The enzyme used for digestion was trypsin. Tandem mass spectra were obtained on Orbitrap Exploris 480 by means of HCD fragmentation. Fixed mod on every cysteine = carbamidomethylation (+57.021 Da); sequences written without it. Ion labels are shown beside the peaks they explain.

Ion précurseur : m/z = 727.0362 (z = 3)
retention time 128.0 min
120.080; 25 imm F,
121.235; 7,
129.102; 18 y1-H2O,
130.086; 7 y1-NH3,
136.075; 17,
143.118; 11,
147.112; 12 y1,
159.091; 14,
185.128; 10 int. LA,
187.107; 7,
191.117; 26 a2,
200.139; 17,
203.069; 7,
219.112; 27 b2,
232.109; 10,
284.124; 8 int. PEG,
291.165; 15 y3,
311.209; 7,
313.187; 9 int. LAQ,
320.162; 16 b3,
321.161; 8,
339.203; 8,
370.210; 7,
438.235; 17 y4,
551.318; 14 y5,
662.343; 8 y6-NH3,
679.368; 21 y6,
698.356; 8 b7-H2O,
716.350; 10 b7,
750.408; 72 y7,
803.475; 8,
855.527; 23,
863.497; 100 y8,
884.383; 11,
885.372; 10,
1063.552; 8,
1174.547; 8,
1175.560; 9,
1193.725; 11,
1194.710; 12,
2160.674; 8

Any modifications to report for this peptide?
No, nothing to report.

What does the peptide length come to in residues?
Its length is 21 residues.

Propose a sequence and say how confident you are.
AFTPEGISDGNNILAQLFGSK
ID confidence: 99%
Alternatives: n/a

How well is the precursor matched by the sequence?
From the calculated m/z, 727.0392, an error of -4.1 ppm follows.

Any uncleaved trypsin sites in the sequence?
Missed sites: 0.

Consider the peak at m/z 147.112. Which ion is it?
m/z 147.112 is assigned as y1, that is, the last residue (K), charge 1+.